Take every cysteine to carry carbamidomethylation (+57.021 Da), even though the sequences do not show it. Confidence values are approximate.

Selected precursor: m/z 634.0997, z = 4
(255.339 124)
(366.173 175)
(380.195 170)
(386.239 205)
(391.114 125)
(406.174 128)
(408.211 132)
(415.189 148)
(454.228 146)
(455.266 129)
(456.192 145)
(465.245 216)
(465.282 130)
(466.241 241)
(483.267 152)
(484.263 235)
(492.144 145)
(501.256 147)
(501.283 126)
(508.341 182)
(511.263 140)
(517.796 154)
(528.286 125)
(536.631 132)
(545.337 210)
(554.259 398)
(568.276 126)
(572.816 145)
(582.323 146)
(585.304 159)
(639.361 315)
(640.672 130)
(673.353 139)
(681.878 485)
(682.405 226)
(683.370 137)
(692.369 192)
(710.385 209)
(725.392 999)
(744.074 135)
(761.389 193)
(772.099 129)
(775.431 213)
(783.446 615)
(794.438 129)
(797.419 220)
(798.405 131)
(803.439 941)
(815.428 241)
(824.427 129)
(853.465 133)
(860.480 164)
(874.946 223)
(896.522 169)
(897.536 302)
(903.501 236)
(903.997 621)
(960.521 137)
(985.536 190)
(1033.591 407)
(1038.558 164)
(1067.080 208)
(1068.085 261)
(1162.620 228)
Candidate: LSSLGGVNSLGVSSLEHITHSLLGR [very high, 99%]
Modifications: none | Molecular formula: C109H185N33O36 | Intensity explained: 47% | Backbone bonds with an ion: 15 of 24 | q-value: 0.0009 | Protein match: Peroxisomal ATPase PEX1 (PEX1, O43933) | Protein positions: 553-577
Fragment assignments:
(255.339 124) (?)
(366.173 175) (?)
(380.195 170) (internal LEH)
(386.239 205) (?)
(391.114 125) (?)
(406.174 128) (?)
(408.211 132) (?)
(415.189 148) (?)
(454.228 146) (?)
(455.266 129) (?)
(456.192 145) (?)
(465.245 216) (?)
(465.282 130) (?)
(466.241 241) (?)
(483.267 152) (?)
(484.263 235) (?)
(492.144 145) (?)
(501.256 147) (?)
(501.283 126) (?)
(508.341 182) (?)
(511.263 140) (?)
(517.796 154) (?)
(528.286 125) (?)
(536.631 132) (?)
(545.337 210) (y5)
(554.259 398) (?)
(568.276 126) (?)
(572.816 145) (y10-H2O^2+)
(582.323 146) (?)
(585.304 159) (?)
(639.361 315) (?)
(640.672 130) (y18^3+)
(673.353 139) (y12-NH3^2+)
(681.878 485) (y12^2+)
(682.405 226) (y6)
(683.370 137) (?)
(692.369 192) (?)
(710.385 209) (b8-H2O)
(725.392 999) (y13^2+)
(744.074 135) (?)
(761.389 193) (?)
(772.099 129) (?)
(775.431 213) (?)
(783.446 615) (y7)
(794.438 129) (y15-H2O^2+)
(797.419 220) (b9-H2O)
(798.405 131) (b9-NH3)
(803.439 941) (y15^2+)
(815.428 241) (b9)
(824.427 129) (?)
(853.465 133) (?)
(860.480 164) (?)
(874.946 223) (?)
(896.522 169) (y8)
(897.536 302) (?)
(903.501 236) (y17^2+)
(903.997 621) (?)
(960.521 137) (y18^2+)
(985.536 190) (b11)
(1033.591 407) (y9)
(1038.558 164) (b21^2+)
(1067.080 208) (y21^2+)
(1068.085 261) (?)
(1162.620 228) (y10)

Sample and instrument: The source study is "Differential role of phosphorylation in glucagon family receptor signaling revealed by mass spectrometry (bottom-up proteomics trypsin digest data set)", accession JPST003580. The analysed material came from Homo sapiens. Experimental condition: strain: FreeStyle 293-F; material: cells; treatment: biotinylated GCGR agonist; dose: 1 µM; time: 10 min. Cleavage enzyme: trypsin.